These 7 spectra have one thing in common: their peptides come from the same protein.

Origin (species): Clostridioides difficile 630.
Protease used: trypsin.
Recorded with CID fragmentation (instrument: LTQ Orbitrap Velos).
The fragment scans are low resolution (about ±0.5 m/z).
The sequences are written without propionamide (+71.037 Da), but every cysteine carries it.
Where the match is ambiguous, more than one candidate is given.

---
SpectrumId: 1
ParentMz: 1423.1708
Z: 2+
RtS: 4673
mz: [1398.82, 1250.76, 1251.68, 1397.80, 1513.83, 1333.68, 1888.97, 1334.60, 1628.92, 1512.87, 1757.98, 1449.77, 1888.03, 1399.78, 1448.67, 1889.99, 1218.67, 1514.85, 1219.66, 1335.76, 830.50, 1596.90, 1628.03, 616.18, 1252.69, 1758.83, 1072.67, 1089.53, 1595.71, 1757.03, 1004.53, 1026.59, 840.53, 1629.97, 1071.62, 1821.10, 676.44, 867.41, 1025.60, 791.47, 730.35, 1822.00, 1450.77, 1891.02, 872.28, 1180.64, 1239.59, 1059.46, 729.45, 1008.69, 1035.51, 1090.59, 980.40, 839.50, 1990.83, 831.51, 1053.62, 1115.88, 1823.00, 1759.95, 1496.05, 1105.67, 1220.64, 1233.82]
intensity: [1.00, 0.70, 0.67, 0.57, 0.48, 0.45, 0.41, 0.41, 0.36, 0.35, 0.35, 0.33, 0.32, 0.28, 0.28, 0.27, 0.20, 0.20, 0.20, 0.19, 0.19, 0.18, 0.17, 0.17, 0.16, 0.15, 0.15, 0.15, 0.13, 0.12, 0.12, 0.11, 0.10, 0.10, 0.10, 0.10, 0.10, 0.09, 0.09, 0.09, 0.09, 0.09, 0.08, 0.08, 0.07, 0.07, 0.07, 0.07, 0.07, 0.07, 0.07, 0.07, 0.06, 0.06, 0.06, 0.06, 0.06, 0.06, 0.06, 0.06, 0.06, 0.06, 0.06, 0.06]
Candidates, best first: {"(pyro)-QFVEEITKMEDDFPQWYTDVITK": "confident, 99%"}
Peak identities: y6 (676.44), y7 (839.50), y8 (1025.60), y10 (1250.76), y11 (1397.80), y12 (1512.87), y13 (1628.03), y14 (1757.03), y15 (1888.03), y18++ (1115.88), b6 (729.45), b7 (830.50), b9 (1089.53), b10 (1218.67), b11 (1333.68), b12 (1448.67), b13 (1595.71), y10-NH3 (1233.82), b9-H2O (1071.62), b9-NH3 (1072.67), b7 13C (831.51), b9 13C (1090.59), y10 13C (1251.68), b11 13C (1334.60), y15 13C (1888.97)

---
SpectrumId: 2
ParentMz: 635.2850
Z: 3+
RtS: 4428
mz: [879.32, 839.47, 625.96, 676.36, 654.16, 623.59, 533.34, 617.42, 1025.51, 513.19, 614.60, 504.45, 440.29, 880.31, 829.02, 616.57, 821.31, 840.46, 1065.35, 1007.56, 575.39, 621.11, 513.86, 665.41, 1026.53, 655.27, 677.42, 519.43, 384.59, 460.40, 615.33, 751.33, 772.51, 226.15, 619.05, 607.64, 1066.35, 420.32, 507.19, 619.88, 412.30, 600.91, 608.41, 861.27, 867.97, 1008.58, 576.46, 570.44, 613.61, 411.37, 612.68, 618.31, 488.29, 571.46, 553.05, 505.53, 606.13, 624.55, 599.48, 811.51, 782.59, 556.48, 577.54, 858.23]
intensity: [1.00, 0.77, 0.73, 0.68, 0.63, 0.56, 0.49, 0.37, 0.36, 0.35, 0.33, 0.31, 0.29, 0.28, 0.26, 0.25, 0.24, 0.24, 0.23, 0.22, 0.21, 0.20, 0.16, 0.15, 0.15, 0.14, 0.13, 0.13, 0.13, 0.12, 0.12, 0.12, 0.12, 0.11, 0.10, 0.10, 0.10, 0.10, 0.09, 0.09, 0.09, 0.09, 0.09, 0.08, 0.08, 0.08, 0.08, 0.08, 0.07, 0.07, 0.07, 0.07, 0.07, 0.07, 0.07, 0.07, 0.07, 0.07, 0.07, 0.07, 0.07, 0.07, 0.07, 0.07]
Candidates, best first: {"M(ox)EDDFPQWYTDVITK": "confident, 99%"}
Peak identities: y4 (460.40), y5 (575.39), y6 (676.36), y7 (839.47), y7++ (420.32), y8 (1025.51), y8++ (513.19), y10++ (625.96), b4 (507.19), b5 (654.16), b6 (751.33), b7++ (440.29), b8 (1065.35), b8++ (533.34), b9++ (614.60), b10++ (665.41), b12++ (772.51), b13++ (829.02), y7-H2O++ (411.37), b7-H2O (861.27), b7 or b14++ (879.32), y5 13C (576.46), b5 13C (655.27), y6 13C (677.42), y7 13C (840.46), y8 13C (1026.53), b8 13C (1066.35)

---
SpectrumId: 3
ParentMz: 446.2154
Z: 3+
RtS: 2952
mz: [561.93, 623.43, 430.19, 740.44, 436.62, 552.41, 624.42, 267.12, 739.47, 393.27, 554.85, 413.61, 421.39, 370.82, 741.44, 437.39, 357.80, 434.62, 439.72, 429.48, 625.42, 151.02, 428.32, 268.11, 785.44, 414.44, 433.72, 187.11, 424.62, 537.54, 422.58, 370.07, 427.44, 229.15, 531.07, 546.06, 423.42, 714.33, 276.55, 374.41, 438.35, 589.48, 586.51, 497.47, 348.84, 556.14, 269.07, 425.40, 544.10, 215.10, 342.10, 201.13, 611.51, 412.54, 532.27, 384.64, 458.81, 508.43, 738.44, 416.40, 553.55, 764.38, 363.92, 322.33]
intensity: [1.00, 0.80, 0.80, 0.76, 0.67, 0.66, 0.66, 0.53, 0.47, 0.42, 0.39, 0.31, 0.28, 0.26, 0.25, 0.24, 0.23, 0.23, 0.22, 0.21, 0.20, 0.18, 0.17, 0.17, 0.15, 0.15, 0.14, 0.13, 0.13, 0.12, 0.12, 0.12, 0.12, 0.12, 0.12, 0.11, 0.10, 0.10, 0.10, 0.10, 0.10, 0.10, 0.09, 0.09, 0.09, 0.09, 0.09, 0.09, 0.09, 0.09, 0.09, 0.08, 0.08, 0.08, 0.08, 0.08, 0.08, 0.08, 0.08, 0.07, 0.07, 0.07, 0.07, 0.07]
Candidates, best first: {"DIENNQAMVFR": "confident, 99%"}
Peak identities: y2 (322.33), y3 (421.39), y4 (552.41), y5 (623.43), y9++ (554.85), y10++ (611.51), b2 (229.15), b6 (714.33), b6++ (357.80), b7 (785.44), b7++ (393.27), b8++ (458.81), b9++ (508.43), b6-H2O++ (348.84), a2 (201.13), y4 13C (553.55)

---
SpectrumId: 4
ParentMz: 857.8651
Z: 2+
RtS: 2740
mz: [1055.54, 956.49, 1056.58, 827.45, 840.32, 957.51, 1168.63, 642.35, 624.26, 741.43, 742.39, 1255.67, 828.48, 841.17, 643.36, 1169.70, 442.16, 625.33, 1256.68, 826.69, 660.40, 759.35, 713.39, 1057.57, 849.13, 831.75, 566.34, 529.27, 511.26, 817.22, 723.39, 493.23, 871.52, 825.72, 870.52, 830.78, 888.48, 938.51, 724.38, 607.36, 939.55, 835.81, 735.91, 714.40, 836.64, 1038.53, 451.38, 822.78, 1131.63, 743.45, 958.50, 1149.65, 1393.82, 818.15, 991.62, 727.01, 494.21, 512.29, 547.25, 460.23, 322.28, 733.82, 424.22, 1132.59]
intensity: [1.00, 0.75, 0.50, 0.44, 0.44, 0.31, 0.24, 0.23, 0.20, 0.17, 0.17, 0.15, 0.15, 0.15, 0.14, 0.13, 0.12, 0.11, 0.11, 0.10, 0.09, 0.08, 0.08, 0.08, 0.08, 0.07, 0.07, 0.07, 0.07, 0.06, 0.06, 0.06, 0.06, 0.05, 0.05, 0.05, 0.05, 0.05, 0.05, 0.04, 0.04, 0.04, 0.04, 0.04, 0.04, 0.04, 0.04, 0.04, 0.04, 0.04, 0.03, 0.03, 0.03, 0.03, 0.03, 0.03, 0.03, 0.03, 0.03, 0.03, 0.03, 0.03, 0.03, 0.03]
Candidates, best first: {"EDNTSIVENM(ox)DEFR": "confident, 99%"}
Peak identities: y2 (322.28), y3 (451.38), y4 (566.34), y5 (713.39), y6 (827.45), y7 (956.49), y8 (1055.54), y9 (1168.63), y10 (1255.67), y12++ (735.91), b4 (460.23), b5 (547.25), b6 (660.40), b7 (759.35), b8 (888.48), b10 (1149.65), y7-H2O (938.51), y8-NH3 (1038.53), b4-H2O (442.16), b5-H2O (529.27), b6-H2O (642.35), b7-H2O (741.43), b8-H2O (870.52), b8-NH3 (871.52), b10-H2O (1131.63), parent-H2O++ (849.13), y5 13C (714.40), y6 13C (828.48), y7 13C (957.51), y8 13C (1056.58), y9 13C (1169.70), y10 13C (1256.68)

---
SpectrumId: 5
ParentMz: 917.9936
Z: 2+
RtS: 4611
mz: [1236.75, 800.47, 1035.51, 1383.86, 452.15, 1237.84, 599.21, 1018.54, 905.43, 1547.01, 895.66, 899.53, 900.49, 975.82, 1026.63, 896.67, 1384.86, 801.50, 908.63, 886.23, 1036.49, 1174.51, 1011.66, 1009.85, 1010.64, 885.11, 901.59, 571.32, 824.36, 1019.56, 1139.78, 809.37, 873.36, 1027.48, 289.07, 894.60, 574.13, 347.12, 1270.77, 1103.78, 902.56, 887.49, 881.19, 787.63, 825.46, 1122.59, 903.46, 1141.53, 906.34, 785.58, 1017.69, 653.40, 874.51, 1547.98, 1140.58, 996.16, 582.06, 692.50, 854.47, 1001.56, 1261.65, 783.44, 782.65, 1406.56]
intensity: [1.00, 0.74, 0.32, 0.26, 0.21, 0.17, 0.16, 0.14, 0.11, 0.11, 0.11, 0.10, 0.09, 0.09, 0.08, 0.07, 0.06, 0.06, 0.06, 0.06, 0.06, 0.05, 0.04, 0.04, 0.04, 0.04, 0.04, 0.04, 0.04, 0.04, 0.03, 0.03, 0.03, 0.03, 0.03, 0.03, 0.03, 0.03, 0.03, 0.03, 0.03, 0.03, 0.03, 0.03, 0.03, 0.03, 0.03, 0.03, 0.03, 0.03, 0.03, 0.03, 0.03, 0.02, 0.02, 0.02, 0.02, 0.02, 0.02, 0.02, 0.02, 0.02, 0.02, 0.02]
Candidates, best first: {"NCYFPLLIPESLLNK": "confident, 99%"}
Peak identities: y7 (800.47), y9 (1026.63), y10 (1139.78), y11 (1236.75), y12 (1383.86), y12++ (692.50), y13 (1547.01), b2 (289.07), b3 (452.15), b4 (599.21), b6 (809.37), b8 (1035.51), b10 (1261.65), y7-NH3 (783.44), y8-H2O (895.66), y10-NH3 (1122.59), b7-NH3 (905.43), b8-NH3 (1018.54), a4 (571.32), y7 13C (801.50), y8-H2O 13C (896.67), b7-NH3 13C (906.34), b8-NH3 13C (1019.56), y9 13C (1027.48), b8 13C (1036.49), y10 13C (1140.58), y11 13C (1237.84), y12 13C (1384.86), y13 13C (1547.98)

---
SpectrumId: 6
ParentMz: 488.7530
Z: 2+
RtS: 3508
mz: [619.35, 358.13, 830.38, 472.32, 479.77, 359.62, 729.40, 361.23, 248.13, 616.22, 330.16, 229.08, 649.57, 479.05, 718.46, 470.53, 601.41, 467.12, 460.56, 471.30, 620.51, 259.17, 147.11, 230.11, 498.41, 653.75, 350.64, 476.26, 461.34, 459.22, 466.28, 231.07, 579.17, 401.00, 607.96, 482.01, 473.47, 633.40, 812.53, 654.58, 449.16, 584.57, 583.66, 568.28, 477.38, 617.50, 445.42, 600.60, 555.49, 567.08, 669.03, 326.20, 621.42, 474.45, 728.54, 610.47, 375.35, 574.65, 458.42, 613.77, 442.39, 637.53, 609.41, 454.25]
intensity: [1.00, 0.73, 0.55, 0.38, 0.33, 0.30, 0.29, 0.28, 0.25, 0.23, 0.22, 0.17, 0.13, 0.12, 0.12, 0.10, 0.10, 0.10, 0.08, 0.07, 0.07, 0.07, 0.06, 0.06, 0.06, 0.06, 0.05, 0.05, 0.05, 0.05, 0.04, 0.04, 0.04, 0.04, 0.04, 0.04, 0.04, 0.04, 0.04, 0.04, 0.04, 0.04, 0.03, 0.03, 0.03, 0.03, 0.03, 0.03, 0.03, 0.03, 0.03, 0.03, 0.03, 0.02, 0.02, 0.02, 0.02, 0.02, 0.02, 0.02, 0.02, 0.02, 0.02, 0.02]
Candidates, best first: {"(pyro)-QFVEEITK": "confident, 99%"}
Peak identities: y1 (147.11), y2 (248.13), y3 (361.23), y5 (619.35), y6 (718.46), y6++ (359.62), b2 (259.17), b3 (358.13), b5 (616.22), b6 (729.40), b7 (830.38), a3 (330.16), a4 (459.22), parent-H2O++ (479.77), y5 13C (620.51)

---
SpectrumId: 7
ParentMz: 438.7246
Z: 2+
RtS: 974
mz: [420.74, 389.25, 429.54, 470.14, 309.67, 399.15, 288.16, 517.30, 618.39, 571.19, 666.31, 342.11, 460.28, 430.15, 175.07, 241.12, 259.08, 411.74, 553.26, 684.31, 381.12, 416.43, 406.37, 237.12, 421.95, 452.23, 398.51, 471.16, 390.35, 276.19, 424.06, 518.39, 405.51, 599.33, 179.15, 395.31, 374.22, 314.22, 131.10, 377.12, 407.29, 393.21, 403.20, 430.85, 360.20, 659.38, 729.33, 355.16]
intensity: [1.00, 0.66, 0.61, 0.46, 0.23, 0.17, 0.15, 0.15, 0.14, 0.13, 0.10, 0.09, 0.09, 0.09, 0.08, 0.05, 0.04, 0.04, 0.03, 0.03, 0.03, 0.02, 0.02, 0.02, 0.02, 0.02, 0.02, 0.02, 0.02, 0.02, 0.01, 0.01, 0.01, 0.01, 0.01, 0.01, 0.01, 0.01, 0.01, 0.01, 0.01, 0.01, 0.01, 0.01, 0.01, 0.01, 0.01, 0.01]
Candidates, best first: {"EETGATIR": "confident, 99%"}
Peak identities: y1 (175.07), y2 (288.16), y3 (389.25), y4 (460.28), y5 (517.30), y6 (618.39), y6++ (309.67), b2 (259.08), b2-H2O (241.12), b3-H2O (342.11), b4-H2O (399.15), b5-H2O (470.14), b6-H2O (571.19), b7-H2O (684.31), parent-H2O++ (429.54), y3 13C (390.35), b5-H2O 13C (471.16), y5 13C (518.39)

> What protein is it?
Proline--tRNA ligase 2 (proS2, Q18CD7).

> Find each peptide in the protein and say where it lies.
QFVEEITK (7-14), QFVEEITKMEDDFPQWYTDVITK (7-29), MEDDFPQWYTDVITK (15-29), NCYFPLLIPESLLNK (70-84), DIENNQAMVFR (357-367), EDNTSIVENMDEFR (405-418), EETGATIR (444-451).

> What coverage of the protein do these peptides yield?
71 of its 481 residues (15%).